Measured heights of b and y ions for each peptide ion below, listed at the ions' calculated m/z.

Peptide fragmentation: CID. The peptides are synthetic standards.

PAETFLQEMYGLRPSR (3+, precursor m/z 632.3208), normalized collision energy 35
298.140 Th / 6 "b3"
343.209 Th / 2 "y6 2+"
359.204 Th / 2 "y3"
399.187 Th / 3 "b4"
424.741 Th / 3 "y7 2+"
490.261 Th / 7 "y8 2+"
515.305 Th / 1 "y4"
546.256 Th / 14 "b5"
554.782 Th / 9 "y9 2+"
618.811 Th / 15 "y10 2+"
659.340 Th / 3 "b6"
675.353 Th / 39 "y11 2+"
748.888 Th / 38 "y12 2+"
768.879 Th / 2 "b13 2+"
787.398 Th / 2 "b7"
799.411 Th / 62 "y13 2+"
817.406 Th / 4 "b14 2+"
863.933 Th / 100 "y14 2+"
899.451 Th / 51 "y15 2+"
916.441 Th / 2 "b8"
979.514 Th / 1 "y8"

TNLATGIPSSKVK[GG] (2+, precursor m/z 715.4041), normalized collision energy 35
216.098 Th / 2 "b2"
261.156 Th / 2 "y1"
329.182 Th / 5 "b3"
400.219 Th / 4 "b4"
488.319 Th / 1 "y3"
501.267 Th / 4 "b5"
515.798 Th / 7 "y9 2+"
558.288 Th / 4 "b6"
575.351 Th / 2 "y4"
607.859 Th / 4 "y11 2+"
662.383 Th / 3 "y5"
671.372 Th / 18 "b7"
759.436 Th / 100 "y6"
872.520 Th / 6 "y7"
929.541 Th / 19 "y8"
1030.589 Th / 16 "y9"
1101.626 Th / 8 "y10"

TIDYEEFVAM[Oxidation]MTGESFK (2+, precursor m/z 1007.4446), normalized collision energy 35
294.181 Th / 3 "y2"
330.166 Th / 4 "b3"
381.213 Th / 26 "y3"
473.704 Th / 1 "y8 2+"
493.229 Th / 3 "b4"
509.223 Th / 4 "y9 2+"
510.256 Th / 15 "y4"
558.757 Th / 1 "y10 2+"
567.277 Th / 57 "y5"
622.272 Th / 7 "b5"
668.325 Th / 39 "y6"
696.812 Th / 2 "y12 2+"
751.314 Th / 12 "b6"
761.334 Th / 2 "y13 2+"
799.365 Th / 45 "y7"
842.865 Th / 11 "y14 2+"
898.383 Th / 17 "b7"
900.379 Th / 9 "y15 2+"
946.401 Th / 80 "y8"
956.921 Th / 3 "y16 2+"
997.451 Th / 17 "b8"
1017.438 Th / 100 "y9"
1068.488 Th / 16 "b9"
1116.506 Th / 66 "y10"
1215.524 Th / 25 "b10"
1263.575 Th / 57 "y11"
1346.564 Th / 19 "b11"
1392.617 Th / 37 "y12"
1447.612 Th / 29 "b12"
1504.633 Th / 9 "b13"
1521.660 Th / 15 "y13"
1633.676 Th / 35 "b14"
1684.723 Th / 5 "y14"
1720.708 Th / 8 "b15"
1799.750 Th / 8 "y15"
1867.776 Th / 4 "b16"

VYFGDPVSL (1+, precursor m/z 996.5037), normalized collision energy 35
415.255 Th / 46 "y4"
530.282 Th / 3 "y5"
582.256 Th / 17 "b5"
587.304 Th / 5 "y6"
679.309 Th / 4 "b6"
734.372 Th / 41 "y7"
778.377 Th / 100 "b7"
865.409 Th / 64 "b8"
897.435 Th / 4 "y8"

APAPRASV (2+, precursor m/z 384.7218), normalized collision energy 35
169.097 Th / 32 "b2"
240.134 Th / 23 "b3"
265.158 Th / 4 "y5 2+"
300.677 Th / 24 "y6 2+"
326.182 Th / 6 "b7 2+"
349.203 Th / 100 "y7 2+"
432.257 Th / 2 "y4"
529.309 Th / 66 "y5"
564.325 Th / 2 "b6"
600.346 Th / 61 "y6"
651.357 Th / 4 "b7"
697.399 Th / 6 "y7"

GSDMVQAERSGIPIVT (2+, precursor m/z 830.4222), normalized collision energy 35
429.271 Th / 39 "y4"
542.355 Th / 2 "y5"
616.290 Th / 4 "b12 2+"
618.255 Th / 1 "b6"
664.817 Th / 7 "b13 2+"
686.408 Th / 2 "y7"
689.292 Th / 1 "b7"
700.882 Th / 1 "y13 2+"
721.359 Th / 11 "b14 2+"
770.893 Th / 33 "b15 2+"
801.911 Th / 1 "y15 2+"
842.509 Th / 2 "y8"
971.552 Th / 2 "y9"
974.436 Th / 4 "b9"
1042.589 Th / 3 "y10"
1061.468 Th / 3 "b10"
1118.490 Th / 2 "b11"
1170.648 Th / 2 "y11"
1231.574 Th / 100 "b12"
1441.710 Th / 1 "b14"

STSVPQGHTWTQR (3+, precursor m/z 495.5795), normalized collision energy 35
189.087 Th / 12 "b2"
375.187 Th / 10 "b4"
404.225 Th / 1 "y3"
443.220 Th / 3 "y7 2+"
555.776 Th / 89 "y9 2+"
590.305 Th / 3 "y4"
605.310 Th / 15 "y10 2+"
648.826 Th / 100 "y11 2+"
691.352 Th / 4 "y5"

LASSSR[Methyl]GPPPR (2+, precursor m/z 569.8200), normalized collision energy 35
175.119 Th / 4 "y1"
185.128 Th / 6 "b2"
272.172 Th / 10 "y2"
337.185 Th / 1 "b7 2+"
359.193 Th / 2 "b4"
369.224 Th / 5 "y3"
385.711 Th / 2 "b8 2+"
390.727 Th / 7 "y7 2+"
434.238 Th / 14 "b9 2+"
446.225 Th / 5 "b5"
466.277 Th / 47 "y4"
477.759 Th / 10 "y9 2+"
482.764 Th / 5 "b10 2+"
513.278 Th / 11 "y10 2+"
523.299 Th / 100 "y5"
616.341 Th / 25 "b6"
673.363 Th / 22 "b7"
693.415 Th / 1 "y6"
770.416 Th / 15 "b8"
780.448 Th / 1 "y7"
867.480 Th / 4 "y8"
964.521 Th / 9 "b10"

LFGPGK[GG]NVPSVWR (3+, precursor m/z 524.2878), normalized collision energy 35
261.160 Th / 10 "b2"
318.181 Th / 5 "b3"
322.679 Th / 37 "y5 2+"
361.198 Th / 2 "y2"
372.214 Th / 2 "y6 2+"
415.234 Th / 2 "b4"
460.267 Th / 3 "y3"
464.256 Th / 77 "b8 2+"
472.255 Th / 2 "b5"
512.782 Th / 7 "b9 2+"
547.299 Th / 7 "y4"
627.341 Th / 12 "y10 2+"
644.352 Th / 100 "y5"
655.852 Th / 77 "y11 2+"
714.393 Th / 6 "b6"
729.386 Th / 5 "y12 2+"
743.420 Th / 1 "y6"
828.436 Th / 2 "b7"
927.505 Th / 14 "b8"

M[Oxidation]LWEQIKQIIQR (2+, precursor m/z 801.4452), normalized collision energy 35
303.178 Th / 17 "y2"
416.262 Th / 33 "y3"
447.206 Th / 25 "b3"
529.346 Th / 42 "y4"
576.249 Th / 17 "b4"
578.346 Th / 8 "y9 2+"
657.404 Th / 67 "y5"
671.385 Th / 83 "y10 2+"
704.307 Th / 17 "b5"
727.928 Th / 8 "y11 2+"
785.499 Th / 100 "y6"
817.391 Th / 17 "b6"
898.583 Th / 33 "y7"
1026.642 Th / 33 "y8"
1073.545 Th / 8 "b8"
1155.684 Th / 33 "y9"
1186.629 Th / 17 "b9"
1341.764 Th / 8 "y10"